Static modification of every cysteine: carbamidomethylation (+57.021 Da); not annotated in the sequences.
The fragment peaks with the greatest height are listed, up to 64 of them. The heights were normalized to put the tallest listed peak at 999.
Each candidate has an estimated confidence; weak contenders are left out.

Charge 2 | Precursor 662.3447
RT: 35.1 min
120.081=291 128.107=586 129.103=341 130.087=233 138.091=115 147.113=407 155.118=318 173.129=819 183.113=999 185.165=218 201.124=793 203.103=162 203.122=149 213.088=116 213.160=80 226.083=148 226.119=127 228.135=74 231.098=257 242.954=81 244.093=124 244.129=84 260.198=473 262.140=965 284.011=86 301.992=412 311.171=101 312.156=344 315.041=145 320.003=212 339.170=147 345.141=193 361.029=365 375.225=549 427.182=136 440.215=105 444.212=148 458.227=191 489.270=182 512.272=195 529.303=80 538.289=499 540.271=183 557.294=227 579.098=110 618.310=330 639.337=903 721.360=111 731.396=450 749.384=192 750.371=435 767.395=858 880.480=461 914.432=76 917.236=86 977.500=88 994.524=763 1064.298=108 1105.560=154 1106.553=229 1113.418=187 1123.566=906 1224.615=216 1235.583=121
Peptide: VTENLQTYIDK 99%
Calculated mass: 1322.6718 Da
Backbone bonds with an ion: 10 of 10
Species: Homo sapiens
Measured neutral mass: 1322.675 Da
Stretches of unproven order: none
Peak annotations:
- 129.103: y(1)-H2O
- 130.087: y(1)-NH3
- 147.113: y(1)
- 173.129: a(2)
- 183.113: b(2)-H2O
- 201.124: b(2)
- 203.103: int TE-CO
- 213.088: int TE-H2O
- 226.083: int EN-H2O
- 228.135: int NL
- 231.098: int TE
- 244.093: int EN
- 244.129: y(2)-H2O
- 262.140: y(2)
- 312.156: b(3)-H2O
- 345.141: int TEN
- 375.225: y(3)
- 427.182: b(4)-NH3
- 444.212: b(4)
- 458.227: int TENL
- 529.303: a(5)
- 538.289: y(4)
- 540.271: b(5)-NH3
- 557.294: b(5)
- 639.337: y(5)
- 749.384: y(6)-H2O
- 750.371: y(6)-NH3
- 767.395: y(6)
- 880.480: y(7)
- 977.500: y(8)-NH3
- 994.524: y(8)
- 1105.560: y(9)-H2O
- 1123.566: y(9)
- 1224.615: y(10)

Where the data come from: The sample comes from Homo sapiens. The experiment used HCD for fragmentation.